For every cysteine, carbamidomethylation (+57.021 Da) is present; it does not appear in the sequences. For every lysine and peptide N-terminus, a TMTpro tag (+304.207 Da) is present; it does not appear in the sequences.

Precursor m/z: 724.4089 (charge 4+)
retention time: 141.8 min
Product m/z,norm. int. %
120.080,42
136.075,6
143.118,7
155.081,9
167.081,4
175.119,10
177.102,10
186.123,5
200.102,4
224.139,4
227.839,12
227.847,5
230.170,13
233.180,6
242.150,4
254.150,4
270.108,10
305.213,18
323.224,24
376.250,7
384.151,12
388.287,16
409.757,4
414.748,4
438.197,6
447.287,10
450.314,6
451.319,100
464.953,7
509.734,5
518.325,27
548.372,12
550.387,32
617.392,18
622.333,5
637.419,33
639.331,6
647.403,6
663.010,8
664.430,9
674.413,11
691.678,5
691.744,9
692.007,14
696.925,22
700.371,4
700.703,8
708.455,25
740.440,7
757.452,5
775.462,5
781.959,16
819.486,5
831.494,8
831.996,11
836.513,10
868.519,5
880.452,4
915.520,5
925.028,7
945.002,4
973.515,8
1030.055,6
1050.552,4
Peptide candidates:
1) AAAVGTANKST[+79.9663]VEGIQASVK (confidence 80%)
2) AAAVGTANKS[+79.9663]TVEGIQASVK (confidence 20%)
Protein: Vinculin (VCL, P18206)
Residues: 647-666
Taxon: Homo sapiens
Assignments for the first candidate: y1 = 451.32; y2 = 550.39; y3 = 637.42; y4 = 708.46; y5 = 836.51; b1 = 376.25; b2 = 447.29; b3 = 518.33; b4 = 617.39; b5 = 674.41; b6 = 775.46; b9(2+) = 696.93; b10(2+) = 740.44; b13(2+) = 945.00; b14(2+) = 973.52; b15(2+) = 1030.06; y5-17 = 819.49; y5-18(2+) = 409.76; b6-18 = 757.45; b11-98(2+) = 781.96; b12-98(2+) = 831.49; int(QA) = 200.10; int(IQ) = 242.15; cleaved tag = 305.21; b12-98(2+) iso1 = 832.00

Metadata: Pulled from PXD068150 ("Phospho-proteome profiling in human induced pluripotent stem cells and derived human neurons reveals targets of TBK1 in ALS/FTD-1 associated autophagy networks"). In terms of species, the sample is from Homo sapiens. Conditions of this sample: method: TMTpro 18-plex, Orbitrap HCD MS2. Enzymatic digestion was performed using trypsin. Spectra were acquired by HCD fragmentation.